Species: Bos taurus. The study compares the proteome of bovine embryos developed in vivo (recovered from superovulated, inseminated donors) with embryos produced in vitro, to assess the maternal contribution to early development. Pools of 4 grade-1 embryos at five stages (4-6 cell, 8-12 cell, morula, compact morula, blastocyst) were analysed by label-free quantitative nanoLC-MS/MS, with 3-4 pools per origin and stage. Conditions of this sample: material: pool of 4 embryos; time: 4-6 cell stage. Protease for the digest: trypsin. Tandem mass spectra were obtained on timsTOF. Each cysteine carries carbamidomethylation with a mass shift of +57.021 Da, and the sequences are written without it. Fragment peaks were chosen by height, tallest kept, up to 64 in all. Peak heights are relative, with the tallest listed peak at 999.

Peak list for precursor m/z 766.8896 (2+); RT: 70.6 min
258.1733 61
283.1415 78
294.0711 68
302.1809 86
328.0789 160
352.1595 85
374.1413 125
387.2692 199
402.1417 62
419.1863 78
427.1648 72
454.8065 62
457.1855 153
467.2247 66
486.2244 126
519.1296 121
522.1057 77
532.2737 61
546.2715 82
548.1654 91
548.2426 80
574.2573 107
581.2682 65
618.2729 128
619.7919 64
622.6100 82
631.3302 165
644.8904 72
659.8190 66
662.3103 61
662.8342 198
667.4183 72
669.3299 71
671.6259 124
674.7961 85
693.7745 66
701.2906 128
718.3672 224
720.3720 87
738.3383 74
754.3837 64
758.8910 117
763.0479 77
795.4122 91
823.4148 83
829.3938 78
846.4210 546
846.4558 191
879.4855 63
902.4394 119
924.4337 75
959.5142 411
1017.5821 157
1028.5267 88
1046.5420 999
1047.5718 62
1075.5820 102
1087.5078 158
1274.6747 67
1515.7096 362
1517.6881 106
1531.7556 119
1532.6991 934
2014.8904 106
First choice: CVNLSLQSIVEDR
Certainty: 0.99
Close rivals: none found
Modifications: only the fixed ones
Calculated monoisotopic mass: 1531.7664 Da
Intensity explained: 33%
From protein: Cell cycle and apoptosis regulator 2 (CCAR2, A0AAA9T525)
Organism: Bos taurus
Measured neutral mass: 1531.765 Da
Assigned peaks:
1046.54  y9
846.42  y7
959.51  y8
718.37  y6
631.33  y5
374.14  b3
902.44  b8
574.26  b5
1028.53  y9-H2O
419.19  y3
829.39  y7-NH3
669.33  b6-H2O